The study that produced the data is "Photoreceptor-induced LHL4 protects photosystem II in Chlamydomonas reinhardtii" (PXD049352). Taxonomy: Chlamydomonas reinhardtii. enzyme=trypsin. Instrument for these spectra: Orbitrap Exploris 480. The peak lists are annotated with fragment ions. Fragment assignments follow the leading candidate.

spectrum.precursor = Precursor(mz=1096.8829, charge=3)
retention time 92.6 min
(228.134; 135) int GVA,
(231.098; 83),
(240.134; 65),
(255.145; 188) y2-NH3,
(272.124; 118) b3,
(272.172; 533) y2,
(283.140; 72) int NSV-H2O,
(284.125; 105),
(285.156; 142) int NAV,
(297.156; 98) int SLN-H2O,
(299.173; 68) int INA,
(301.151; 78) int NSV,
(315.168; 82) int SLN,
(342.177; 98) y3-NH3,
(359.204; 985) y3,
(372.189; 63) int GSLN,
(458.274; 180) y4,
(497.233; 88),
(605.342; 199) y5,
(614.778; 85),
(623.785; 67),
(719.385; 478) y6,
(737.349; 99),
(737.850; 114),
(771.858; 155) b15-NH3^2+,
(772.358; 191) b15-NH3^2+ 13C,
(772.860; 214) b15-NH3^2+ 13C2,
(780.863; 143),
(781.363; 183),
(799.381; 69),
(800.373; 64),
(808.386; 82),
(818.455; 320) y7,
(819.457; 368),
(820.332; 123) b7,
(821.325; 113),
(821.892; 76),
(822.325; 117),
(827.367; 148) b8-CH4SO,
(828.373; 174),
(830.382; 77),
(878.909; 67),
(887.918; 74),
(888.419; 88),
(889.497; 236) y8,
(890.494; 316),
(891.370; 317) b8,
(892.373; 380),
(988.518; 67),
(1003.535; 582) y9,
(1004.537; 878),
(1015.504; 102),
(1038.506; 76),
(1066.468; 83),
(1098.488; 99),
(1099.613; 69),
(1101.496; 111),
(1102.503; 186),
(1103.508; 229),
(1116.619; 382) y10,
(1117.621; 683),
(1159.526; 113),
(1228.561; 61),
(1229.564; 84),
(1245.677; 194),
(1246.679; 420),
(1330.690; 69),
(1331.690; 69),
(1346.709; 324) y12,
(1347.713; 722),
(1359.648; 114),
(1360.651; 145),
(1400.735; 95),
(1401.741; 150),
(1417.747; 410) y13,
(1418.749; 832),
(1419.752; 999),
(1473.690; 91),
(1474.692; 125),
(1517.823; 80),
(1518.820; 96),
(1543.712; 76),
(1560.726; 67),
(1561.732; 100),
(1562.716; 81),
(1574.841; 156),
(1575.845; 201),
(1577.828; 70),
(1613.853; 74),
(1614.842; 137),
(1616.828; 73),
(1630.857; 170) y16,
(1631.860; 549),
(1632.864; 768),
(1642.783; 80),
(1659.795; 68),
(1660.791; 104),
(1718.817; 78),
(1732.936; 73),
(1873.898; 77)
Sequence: AAEYM(ox)THAPLGSLNSVGGVATEINAVNFVSPR
P(correct): 99%
PTMs: oxidation on M5
Explained intensity: 35%
Cleavages seen: 15 of 31
Protein match: Photosystem II CP43 reaction center protein (psbC, P10898)
Species: Chlamydomonas reinhardtii
Measured neutral mass: 3287.627 Da